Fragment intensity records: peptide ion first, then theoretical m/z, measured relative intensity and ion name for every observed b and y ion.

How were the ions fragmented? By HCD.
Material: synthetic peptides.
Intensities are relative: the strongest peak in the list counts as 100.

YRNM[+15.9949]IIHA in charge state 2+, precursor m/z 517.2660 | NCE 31
[
227.114 = 97 y2
291.129 = 12 b4++
320.172 = 3 b2
340.198 = 8 y3
347.671 = 8 b5++
404.213 = 2 b6++
434.215 = 2 b3
435.734 = 1 y7++
453.282 = 1 y4
472.742 = 31 b7++
581.250 = 15 b4
694.334 = 42 b5
714.360 = 3 y6
807.418 = 100 b6
]

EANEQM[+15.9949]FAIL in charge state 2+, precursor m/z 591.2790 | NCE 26
[
132.102 = 64 y1
245.186 = 79 y2
719.266 = 45 b6
866.335 = 43 b7
937.372 = 100 b8
]

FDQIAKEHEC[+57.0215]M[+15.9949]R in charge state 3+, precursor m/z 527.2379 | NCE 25
[
175.119 = 1 y1
263.103 = 40 b2
374.647 = 6 y5++
391.161 = 32 b3
439.168 = 5 y6++
482.185 = 9 y3
485.243 = 9 b8++
503.216 = 20 y7++
504.245 = 7 b4
538.734 = 100 y8++
549.764 = 7 b9++
575.282 = 1 b5
595.276 = 93 y9++
611.228 = 16 y4
659.306 = 95 y10++
716.819 = 92 y11++
748.286 = 6 y5
877.329 = 5 y6
1076.461 = 1 y8
]

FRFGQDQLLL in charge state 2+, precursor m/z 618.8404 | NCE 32
[
132.102 = 14 y1
245.186 = 35 y2
304.177 = 12 b2
318.666 = 2 b5++
376.180 = 16 b6++
440.209 = 24 b7++
451.245 = 1 b3
496.751 = 15 b8++
508.267 = 3 b4
553.293 = 1 b9++
636.325 = 14 b5
751.352 = 41 b6
879.411 = 99 b7
992.495 = 100 b8
1105.579 = 11 b9
]

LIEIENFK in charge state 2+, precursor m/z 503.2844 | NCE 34
[
147.113 = 11 y1
227.175 = 42 b2
294.181 = 29 y2
325.679 = 1 y5++
356.218 = 9 b3
390.200 = 1 y6++
408.224 = 40 y3
446.742 = 1 y7++
469.302 = 1 b4
537.267 = 31 y4
650.351 = 37 y5
779.393 = 100 y6
892.477 = 16 y7
]

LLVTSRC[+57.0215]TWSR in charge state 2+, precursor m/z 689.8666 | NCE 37
[
175.119 = 59 y1
227.175 = 100 b2
262.151 = 8 y2
326.244 = 8 b3
427.292 = 2 b4
433.208 = 2 y6++
448.230 = 7 y3
476.725 = 6 y7++
527.248 = 7 y8++
549.278 = 12 y4
576.783 = 10 y9++
633.325 = 11 y10++
670.425 = 6 b6
709.309 = 22 y5
830.455 = 2 b7
931.503 = 7 b8
1053.489 = 2 y8
1117.582 = 10 b9
1152.558 = 2 y9
1204.614 = 11 b10
]

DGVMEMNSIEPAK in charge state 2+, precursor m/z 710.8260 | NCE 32
[
147.113 = 14 y1
173.056 = 13 b2
218.150 = 8 y2
272.124 = 70 b3
315.203 = 100 y3
403.165 = 7 b4
444.245 = 24 y4
532.207 = 7 b5
557.329 = 8 y5
644.361 = 17 y6
758.404 = 34 y7
889.445 = 51 y8
1018.487 = 49 y9
1149.528 = 61 y10
]

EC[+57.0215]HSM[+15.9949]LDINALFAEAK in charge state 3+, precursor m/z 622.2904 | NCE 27
[
147.113 = 4 y1
218.150 = 16 y2
283.153 = 4 y5++
290.081 = 1 b2
331.107 = 3 b5++
339.695 = 4 y6++
347.193 = 6 y3
387.649 = 3 b6++
418.230 = 26 y4
427.139 = 3 b3
432.235 = 2 y8++
445.163 = 38 b7++
488.777 = 2 y9++
501.705 = 12 b8++
514.171 = 2 b4
558.726 = 19 b9++
565.298 = 100 y5
594.245 = 38 b10++
650.787 = 1 b11++
661.207 = 11 b5
678.382 = 66 y6
749.419 = 45 y7
774.291 = 10 b6
788.395 = 4 y14++
863.462 = 60 y8
889.318 = 55 b7
976.546 = 10 y9
1002.402 = 15 b8
1091.573 = 3 y10
1116.445 = 4 b9
1187.482 = 10 b10
1204.657 = 1 y11
1300.566 = 1 b11
]

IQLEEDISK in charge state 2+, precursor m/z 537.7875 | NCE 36
[
147.113 = 14 y1
234.145 = 58 y2
242.150 = 65 b2
347.229 = 33 y3
355.234 = 4 b3
462.256 = 26 y4
591.298 = 34 y5
720.341 = 40 y6
728.346 = 2 b6
833.425 = 100 y7
961.484 = 9 y8
]

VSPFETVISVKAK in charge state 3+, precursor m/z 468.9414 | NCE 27
[
147.113 = 3 y1
187.108 = 39 b2
218.150 = 5 y2
223.160 = 1 y4++
266.676 = 6 y5++
284.160 = 1 b3
323.218 = 11 y6++
346.245 = 8 y3
372.753 = 1 y7++
423.276 = 2 y8++
431.229 = 1 b4
445.313 = 8 y4
487.798 = 5 y9++
532.345 = 47 y5
560.271 = 1 b5
561.332 = 14 y10++
609.858 = 100 y11++
645.429 = 28 y6
653.374 = 24 y12++
661.319 = 4 b6
744.498 = 6 y7
760.388 = 1 b7
845.545 = 10 y8
873.472 = 1 b8
974.588 = 13 y9
1121.656 = 5 y10
]

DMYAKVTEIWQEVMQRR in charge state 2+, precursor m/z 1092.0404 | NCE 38
[
175.119 = 100 y1
247.075 = 83 b2
410.138 = 97 b3
481.175 = 32 b4
590.319 = 5 y4
609.270 = 6 b5
623.330 = 8 y9++
689.388 = 14 y5
708.339 = 35 b6
738.375 = 8 y11++
787.909 = 8 y12++
851.956 = 16 y13++
887.475 = 18 y14++
946.489 = 10 y7
969.007 = 9 y15++
1034.527 = 62 y16++
1132.568 = 12 y8
1245.652 = 11 y9
1374.695 = 5 y10
1475.742 = 6 y11
]

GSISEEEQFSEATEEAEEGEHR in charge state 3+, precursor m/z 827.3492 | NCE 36
[
145.061 = 58 b2
175.119 = 95 y1
312.178 = 80 y2
498.242 = 53 y4
627.284 = 52 y5
756.327 = 39 y6
827.364 = 100 y7
956.407 = 71 y8
1085.449 = 53 y9
1186.497 = 70 y10
1257.534 = 64 y11
1386.577 = 31 y12
1473.609 = 63 y13
1620.677 = 38 y14
]

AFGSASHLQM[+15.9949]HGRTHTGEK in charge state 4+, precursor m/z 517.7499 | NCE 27
[
147.113 = 1 y1
191.099 = 2 y5+++
219.113 = 7 b2
516.588 = 2 y13+++
545.592 = 2 b15+++
545.599 = 2 y14+++
569.278 = 4 y15+++
592.269 = 2 b11++
598.281 = 6 b17+++
598.288 = 6 y16+++
617.296 = 100 y17+++
649.307 = 2 y11++
666.318 = 16 y18+++
705.849 = 3 y12++
774.378 = 3 y13++
817.884 = 2 b15++
817.894 = 2 y14++
853.413 = 2 y15++
1705.819 = 1 y15
]